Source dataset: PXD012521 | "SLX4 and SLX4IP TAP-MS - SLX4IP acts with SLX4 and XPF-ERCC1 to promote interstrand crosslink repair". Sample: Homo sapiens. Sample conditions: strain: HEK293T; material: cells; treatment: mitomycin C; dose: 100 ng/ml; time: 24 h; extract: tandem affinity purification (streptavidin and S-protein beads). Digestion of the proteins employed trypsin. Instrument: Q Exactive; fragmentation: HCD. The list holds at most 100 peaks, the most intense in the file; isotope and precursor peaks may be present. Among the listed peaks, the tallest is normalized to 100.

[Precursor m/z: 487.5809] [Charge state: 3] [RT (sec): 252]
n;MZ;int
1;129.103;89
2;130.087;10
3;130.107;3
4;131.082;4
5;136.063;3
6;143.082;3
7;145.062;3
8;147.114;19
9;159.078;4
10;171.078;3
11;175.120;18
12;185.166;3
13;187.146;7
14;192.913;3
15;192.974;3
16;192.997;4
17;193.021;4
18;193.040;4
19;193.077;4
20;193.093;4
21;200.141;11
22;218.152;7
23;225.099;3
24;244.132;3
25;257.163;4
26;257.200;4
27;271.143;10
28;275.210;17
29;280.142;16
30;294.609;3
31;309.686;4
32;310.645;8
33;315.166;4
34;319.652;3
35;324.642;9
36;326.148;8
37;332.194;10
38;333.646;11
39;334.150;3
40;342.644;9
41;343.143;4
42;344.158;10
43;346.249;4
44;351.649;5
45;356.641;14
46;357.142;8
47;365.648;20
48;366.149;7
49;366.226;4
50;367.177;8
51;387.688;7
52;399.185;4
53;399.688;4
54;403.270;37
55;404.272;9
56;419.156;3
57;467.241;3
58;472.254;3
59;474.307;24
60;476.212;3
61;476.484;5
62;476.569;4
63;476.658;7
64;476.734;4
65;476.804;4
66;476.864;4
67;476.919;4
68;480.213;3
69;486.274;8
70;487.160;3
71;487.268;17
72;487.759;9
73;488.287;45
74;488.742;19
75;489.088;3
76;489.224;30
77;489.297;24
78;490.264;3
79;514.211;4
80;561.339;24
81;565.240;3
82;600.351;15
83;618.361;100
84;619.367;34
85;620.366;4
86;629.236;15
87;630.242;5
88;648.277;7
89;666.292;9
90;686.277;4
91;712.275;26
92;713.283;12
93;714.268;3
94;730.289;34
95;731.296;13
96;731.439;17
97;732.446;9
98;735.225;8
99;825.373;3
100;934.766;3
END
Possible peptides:
* AAHSM(ox)DTLGSAGAKK, near certain, 99%
Mods: oxidation on M5 | Elemental formula: C59H101N19O22S | Precursor error: +8.2 ppm | Share of listed intensity explained: 61% | Backbone bonds with an ion: 13 of 14 | Protein match: Acyl-CoA dehydrogenase family member 11 (ACAD11, Q709F0) | Order not fixed by the main ion series: none
Assigned peaks:
129.10: y1-H2O
130.09: y1-NH3
130.11: y1-H2O isotope
131.08: int SA-CO
143.08: b2
145.06: int GS
147.11: y1
159.08: int SA
200.14: int AK
225.10: int HS
257.16: int GAK
257.20: y2-H2O
275.21: y2
280.14: b3
309.69: y7++
346.25: y3
356.64: b7-H2O++
357.14: b7-H2O++ isotope
365.65: b7++
366.15: b7++ isotope
366.23: y8++
367.18: b4
403.27: y4
404.27: y4 isotope
474.31: y5
487.16: int HSM(ox)D
514.21: b5
561.34: y6
565.24: b6-CH4SO
600.35: y7-H2O
618.36: y7
619.37: y7 isotope
620.37: y7 2nd isotope
629.24: b6
630.24: b6 isotope
666.29: b7-CH4SO
712.28: b7-H2O
713.28: b7-H2O isotope
730.29: b7
731.30: b7 isotope
731.44: y8
732.45: y8 isotope